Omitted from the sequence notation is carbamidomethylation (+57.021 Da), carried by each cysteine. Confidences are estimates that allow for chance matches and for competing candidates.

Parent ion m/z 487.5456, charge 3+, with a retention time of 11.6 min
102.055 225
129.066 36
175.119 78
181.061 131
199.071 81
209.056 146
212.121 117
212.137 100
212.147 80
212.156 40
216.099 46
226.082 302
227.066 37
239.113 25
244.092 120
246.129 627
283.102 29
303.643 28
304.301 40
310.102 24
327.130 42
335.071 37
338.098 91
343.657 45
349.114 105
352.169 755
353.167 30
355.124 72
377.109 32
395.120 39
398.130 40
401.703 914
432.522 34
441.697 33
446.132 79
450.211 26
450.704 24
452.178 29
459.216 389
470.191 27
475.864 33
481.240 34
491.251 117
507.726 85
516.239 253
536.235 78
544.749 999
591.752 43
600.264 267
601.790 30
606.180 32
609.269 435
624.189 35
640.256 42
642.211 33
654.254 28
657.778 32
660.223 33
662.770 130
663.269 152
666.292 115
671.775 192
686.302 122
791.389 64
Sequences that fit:
1. ENEGNDVPDCRR, probability 99%
Modified residues: only the fixed ones; Error: +2.7 ppm; Matched intensity: 72%; Backbone bonds with an ion: 10 of 11; Protein: Protein Mdm4 (MDM4, O15151); Organism: Homo sapiens; Neutral mass: 1459.615 Da
Explained peaks: 102.06 is a1, 175.12 is y1, 216.10 is a2, 226.08 is b2-H2O, 227.07 is b2-NH3, 244.09 is b2, 246.13 is y3²⁺, 303.64 is y4²⁺, 343.66 is y5-NH3²⁺, 352.17 is y5²⁺, 355.12 is b3-H2O, 401.70 is y6²⁺, 450.21 is y7-H2O²⁺, 450.70 is y7-NH3²⁺, 459.22 is y7²⁺, 491.25 is y3, 507.73 is y8-NH3²⁺, 516.24 is y8²⁺, 536.24 is y9-NH3²⁺, 544.75 is y9²⁺, 600.26 is y10-H2O²⁺, 609.27 is y10²⁺, 657.78 is y11-NH3²⁺, 666.29 is y11²⁺, 686.30 is y5-NH3

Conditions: The sample under study is from Homo sapiens. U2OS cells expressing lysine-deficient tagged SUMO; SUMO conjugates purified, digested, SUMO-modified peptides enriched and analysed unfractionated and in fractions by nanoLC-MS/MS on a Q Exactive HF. Sample conditions: strain: U2OS; material: cells; method: Q Exactive HF; fraction: F0. The protease used was trypsin. Fragmentation = HCD.